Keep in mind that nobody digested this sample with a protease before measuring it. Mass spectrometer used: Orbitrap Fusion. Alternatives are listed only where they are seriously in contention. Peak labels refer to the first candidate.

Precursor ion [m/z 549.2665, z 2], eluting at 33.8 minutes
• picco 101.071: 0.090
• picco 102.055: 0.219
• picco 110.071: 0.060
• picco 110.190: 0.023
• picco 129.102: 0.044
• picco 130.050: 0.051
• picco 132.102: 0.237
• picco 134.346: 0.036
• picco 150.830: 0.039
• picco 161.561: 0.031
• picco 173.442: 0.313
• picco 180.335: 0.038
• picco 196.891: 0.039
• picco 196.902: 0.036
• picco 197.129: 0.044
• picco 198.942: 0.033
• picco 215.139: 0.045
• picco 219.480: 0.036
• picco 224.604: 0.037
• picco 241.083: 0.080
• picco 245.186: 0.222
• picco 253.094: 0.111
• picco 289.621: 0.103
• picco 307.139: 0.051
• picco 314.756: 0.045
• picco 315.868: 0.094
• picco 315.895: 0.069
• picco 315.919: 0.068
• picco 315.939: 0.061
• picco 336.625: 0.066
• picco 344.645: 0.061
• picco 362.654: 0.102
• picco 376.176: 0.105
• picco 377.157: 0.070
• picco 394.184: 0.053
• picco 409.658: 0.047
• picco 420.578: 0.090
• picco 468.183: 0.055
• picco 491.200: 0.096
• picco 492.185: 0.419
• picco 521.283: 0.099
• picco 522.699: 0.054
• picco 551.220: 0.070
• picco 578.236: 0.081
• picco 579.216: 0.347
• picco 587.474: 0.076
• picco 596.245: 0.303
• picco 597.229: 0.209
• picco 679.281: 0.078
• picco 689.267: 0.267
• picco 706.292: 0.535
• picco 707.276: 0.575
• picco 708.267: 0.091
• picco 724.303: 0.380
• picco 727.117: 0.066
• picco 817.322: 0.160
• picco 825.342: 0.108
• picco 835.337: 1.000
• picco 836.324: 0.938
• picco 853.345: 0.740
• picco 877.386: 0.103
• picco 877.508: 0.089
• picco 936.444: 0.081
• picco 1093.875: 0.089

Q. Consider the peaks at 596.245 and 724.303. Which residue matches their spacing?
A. The step is 128.058; glutamine (Q) has residue mass 128.059 and matches it.

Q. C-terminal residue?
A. Leucine or isoleucine, symbol L/I.

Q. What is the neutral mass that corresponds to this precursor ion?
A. 1096.518 Da = 2 × (m/z − 1.00728).

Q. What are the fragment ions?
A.
y1 132.102
y2 245.186
b3 394.184
b5 596.245
b6 724.303
b6^2 362.654
b7 853.345
b3-H2O 376.176
b3-NH3 377.157
b4-H2O 491.200
b4-NH3 492.185
b5-H2O 578.236
b5-NH3 579.216
b5-H2O^2 289.621
b6-H2O 706.292
b6-NH3 707.276
b7-H2O 835.337
b7-NH3 836.324
a1 101.071
internal HD 253.094
internal QHDS 468.183
immonium E 102.055
immonium H 110.071

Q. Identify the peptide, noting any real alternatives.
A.
- QQHDSQELL (firm, 98%)

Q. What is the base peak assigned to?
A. The peak at m/z 835.337 belongs to b7-H2O, i.e. the first 7 residues (QQHDSQE), charge 1+ after loss of water.

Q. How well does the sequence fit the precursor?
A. Theoretical m/z = 549.2647, thus error = +3.2 ppm.